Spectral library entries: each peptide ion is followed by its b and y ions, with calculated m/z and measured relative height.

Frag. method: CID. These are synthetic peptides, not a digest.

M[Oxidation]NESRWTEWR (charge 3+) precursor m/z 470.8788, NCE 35
175.119|5 y1
181.103|4 y2 2+
262.086|12 b2
296.148|4 y4 2+
317.634|5 b5 2+
361.198|46 y2
389.188|5 y5 2+
391.128|13 b3
410.674|7 b6 2+
461.198|45 b7 2+
478.160|1 b4
490.241|28 y3
510.754|100 y7 2+
525.719|9 b8 2+
575.275|86 y8 2+
591.289|21 y4
632.297|60 y9 2+
634.261|4 b5
777.368|6 y5
820.341|1 b6
921.388|1 b7
933.469|1 y6
1050.431|1 b8

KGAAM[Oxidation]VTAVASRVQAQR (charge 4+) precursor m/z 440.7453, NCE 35
129.084|6 b3 2+
152.092|1 y2 2+
164.603|1 b4 2+
175.119|7 y1
186.124|1 b2
238.120|4 b5 2+
253.152|1 y6 3+
257.161|2 b3
282.163|1 y7 3+
287.655|3 b6 2+
301.174|3 y5 2+
303.178|2 y2
305.842|3 y8 3+
328.198|4 b4
338.178|49 b7 2+
338.865|58 y9 3+
362.544|21 y10 3+
373.697|12 b8 2+
374.215|9 y3
387.213|10 b12 3+
396.227|23 y11 3+
420.236|32 b13 3+
422.741|44 y7 2+
423.231|70 b9 2+
429.249|11 y12 3+
458.260|76 y8 2+
458.750|85 b10 2+
462.922|3 b14 3+
475.233|17 b5
478.261|3 y13 3+
486.601|8 b15 3+
501.940|14 y14 3+
502.266|14 b11 2+
502.273|14 y4
507.794|100 y9 2+
543.312|68 y10 2+
544.626|56 y16 3+
574.302|14 b6
580.316|5 b12 2+
593.836|21 y11 2+
601.342|4 y5
643.370|6 y12 2+
675.349|8 b7
729.398|1 b15 2+
746.387|20 b8
752.407|1 y14 2+
757.443|1 y6
793.428|1 b16 2+
816.436|1 y16 2+
844.475|1 y7
845.455|2 b9
915.512|1 y8
1003.524|1 b11

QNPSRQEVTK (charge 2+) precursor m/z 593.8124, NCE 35
243.109|17 b2
248.160|34 y2
380.719|11 y6 2+
470.236|15 b8 2+
472.762|100 y8 2+
529.783|66 y9 2+
583.295|35 b5
604.330|19 y5
760.431|38 y6
840.396|7 b7
847.463|16 y7
939.464|83 b8
944.516|100 y8
1040.512|62 b9
1058.559|46 y9